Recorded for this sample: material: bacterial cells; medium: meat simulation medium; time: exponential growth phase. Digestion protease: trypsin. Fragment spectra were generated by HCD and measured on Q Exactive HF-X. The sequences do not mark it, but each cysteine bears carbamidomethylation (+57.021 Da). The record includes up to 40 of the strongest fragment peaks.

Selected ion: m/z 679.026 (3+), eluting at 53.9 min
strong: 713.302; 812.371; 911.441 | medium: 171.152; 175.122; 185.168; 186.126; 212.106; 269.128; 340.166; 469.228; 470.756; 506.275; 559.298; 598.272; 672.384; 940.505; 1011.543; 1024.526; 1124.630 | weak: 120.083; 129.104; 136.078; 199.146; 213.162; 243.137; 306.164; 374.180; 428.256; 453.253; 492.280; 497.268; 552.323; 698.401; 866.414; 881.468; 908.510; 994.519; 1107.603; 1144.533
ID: GKIEMLPNGAIVVDEYMR
Confidence: very strong
Share of listed intensity explained: 94% | Bond coverage: 13 of 17 | Protein's organism: Carnobacterium divergens | Observed mass: 2034.056 Da
Annotation:
ion	m/z
y_1+	175.122
y_2+	306.164
y_3+	469.228
y_4+	598.272
y_5+	713.302
y_6+	812.371
y_7+	911.441
y_8+	1024.526
b_2+	186.126
b_4+	428.256
b_5+	559.298
b_6+	672.384
b_9+	940.505
b_9++	470.756
b_10+	1011.543
b_10++	506.275
b_11+	1124.630
b_10-NH3+	994.519
b_10-H2O++	497.268
b_11-NH3+	1107.603
internal-VV-CO	171.152
internal-IV-CO	185.168
internal-VV	199.146
internal-PN	212.106
internal-IV	213.162
internal-IE	243.137
internal-PNG	269.128
internal-PNGA	340.166
internal-IEM	374.180
internal-PNGAI	453.253
internal-PNGAIV	552.323
immonium Y	136.078